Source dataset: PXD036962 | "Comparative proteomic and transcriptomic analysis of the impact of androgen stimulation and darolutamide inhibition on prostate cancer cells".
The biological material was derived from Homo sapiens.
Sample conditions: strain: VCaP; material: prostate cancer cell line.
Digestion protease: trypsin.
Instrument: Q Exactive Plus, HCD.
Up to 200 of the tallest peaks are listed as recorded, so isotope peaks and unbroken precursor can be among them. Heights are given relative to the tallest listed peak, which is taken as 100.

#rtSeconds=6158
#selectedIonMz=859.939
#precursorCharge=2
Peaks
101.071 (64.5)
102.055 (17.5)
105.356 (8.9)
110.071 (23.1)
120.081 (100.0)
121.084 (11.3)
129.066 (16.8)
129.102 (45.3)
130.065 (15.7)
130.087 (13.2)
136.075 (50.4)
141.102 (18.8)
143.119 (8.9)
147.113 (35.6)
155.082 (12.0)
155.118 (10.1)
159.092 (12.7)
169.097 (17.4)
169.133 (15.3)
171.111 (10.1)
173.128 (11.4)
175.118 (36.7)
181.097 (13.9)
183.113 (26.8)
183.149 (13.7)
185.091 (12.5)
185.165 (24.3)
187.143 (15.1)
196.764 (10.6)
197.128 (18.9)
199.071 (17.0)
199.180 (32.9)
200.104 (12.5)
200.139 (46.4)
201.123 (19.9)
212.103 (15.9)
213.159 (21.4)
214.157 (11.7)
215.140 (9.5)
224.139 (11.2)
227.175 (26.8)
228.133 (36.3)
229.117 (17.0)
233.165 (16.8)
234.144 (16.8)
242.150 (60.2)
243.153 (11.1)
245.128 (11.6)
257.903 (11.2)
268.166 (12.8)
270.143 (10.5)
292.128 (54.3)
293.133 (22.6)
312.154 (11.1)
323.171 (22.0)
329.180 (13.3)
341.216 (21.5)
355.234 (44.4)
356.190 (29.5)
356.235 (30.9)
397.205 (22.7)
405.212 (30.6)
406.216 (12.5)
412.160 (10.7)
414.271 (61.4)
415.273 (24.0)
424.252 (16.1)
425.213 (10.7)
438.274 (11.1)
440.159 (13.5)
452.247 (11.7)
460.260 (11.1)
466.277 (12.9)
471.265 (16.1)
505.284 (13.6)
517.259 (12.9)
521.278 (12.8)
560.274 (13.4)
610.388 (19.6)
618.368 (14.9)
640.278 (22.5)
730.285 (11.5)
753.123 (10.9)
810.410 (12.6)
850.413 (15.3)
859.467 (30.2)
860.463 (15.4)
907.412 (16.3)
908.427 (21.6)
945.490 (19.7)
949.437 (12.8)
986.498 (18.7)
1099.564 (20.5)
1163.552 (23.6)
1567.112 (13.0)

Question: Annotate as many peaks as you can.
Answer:
mz,ion
147.113,y1 +K
234.144,y2 +S
397.205,y3 +Y
560.274,y4 +Y
949.437,y7 +LM[Oxidation]E
1163.552,y9 +IT
228.133,b2 +NL
356.190,b3 +Q
129.102,y1-H2O
130.087,y1-NH3
1099.564,y9-CH4SO
425.213,b4-H2O
200.139,a2
101.071,Imm-Q
102.055,Imm-E
136.075,Imm-Y

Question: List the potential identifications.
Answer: NLQSLITLM[Oxidation]EYYSK [99%]